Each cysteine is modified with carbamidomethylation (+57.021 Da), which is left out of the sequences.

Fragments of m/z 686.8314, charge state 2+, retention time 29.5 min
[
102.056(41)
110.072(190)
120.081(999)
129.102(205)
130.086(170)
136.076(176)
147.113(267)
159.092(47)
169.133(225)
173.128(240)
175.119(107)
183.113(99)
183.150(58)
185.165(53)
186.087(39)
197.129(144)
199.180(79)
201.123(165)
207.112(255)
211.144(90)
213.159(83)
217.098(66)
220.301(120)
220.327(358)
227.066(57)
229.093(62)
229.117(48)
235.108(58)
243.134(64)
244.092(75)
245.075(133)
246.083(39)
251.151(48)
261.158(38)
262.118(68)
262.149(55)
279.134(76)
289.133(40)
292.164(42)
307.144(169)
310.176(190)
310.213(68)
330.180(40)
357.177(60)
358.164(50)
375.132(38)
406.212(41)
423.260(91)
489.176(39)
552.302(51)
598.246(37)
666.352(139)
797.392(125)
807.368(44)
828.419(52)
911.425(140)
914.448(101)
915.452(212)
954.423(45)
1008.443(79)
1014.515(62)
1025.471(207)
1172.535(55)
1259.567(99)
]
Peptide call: ISFNNMNELYK [0.99]
PTMs: none
Monoisotopic mass: 1371.6493 Da
Backbone bonds with an ion: 10 of 10
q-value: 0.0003
Source protein: CPSF (Cleavage and polyadenylation specific factor), subunit A, putative (PF3D7_0317700, O77380)
Protein positions: 1694-1704
Taxon: Plasmodium falciparum
Precursor neutral mass: 1371.648 Da
Fragment assignments: 102.056 is imm(E); 120.081 is imm(F); 129.102 is y1-H2O; 130.086 is y1-NH3; 136.076 is imm(Y); 147.113 is y1; 173.128 is a2; 183.113 is b2-H2O; 201.123 is b2; 207.112 is internal-SF-CO; 217.098 is internal-SF-H2O; 229.093 is internal-NN; 235.108 is internal-SF; 243.134 is internal-EL; 244.092 is internal-NE; 262.118 is internal-FN; 292.164 is y2-H2O; 310.176 is y2; 330.180 is b3-H2O; 357.177 is internal-NEL; 375.132 is internal-MNE; 423.260 is y3; 489.176 is internal-NMNE; 552.302 is y4; 666.352 is y5; 797.392 is y6; 911.425 is y7; 1008.443 is y8-NH3; 1025.471 is y8; 1172.535 is y9; 1259.567 is y10

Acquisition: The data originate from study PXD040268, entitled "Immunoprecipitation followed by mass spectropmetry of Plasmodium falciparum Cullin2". The sample was obtained from Plasmodium falciparum 3D7. Recorded for this sample: material: asexual blood-stage parasites (saponin-isolated); genotype: PfCullin-2-cDDHA knock-in (HA-tagged); treatment: bait PfCullin-2-HA; extract: anti-HA immunoprecipitate. Proteolysis was carried out with trypsin. MS/MS on Q Exactive HF, fragmentation by HCD.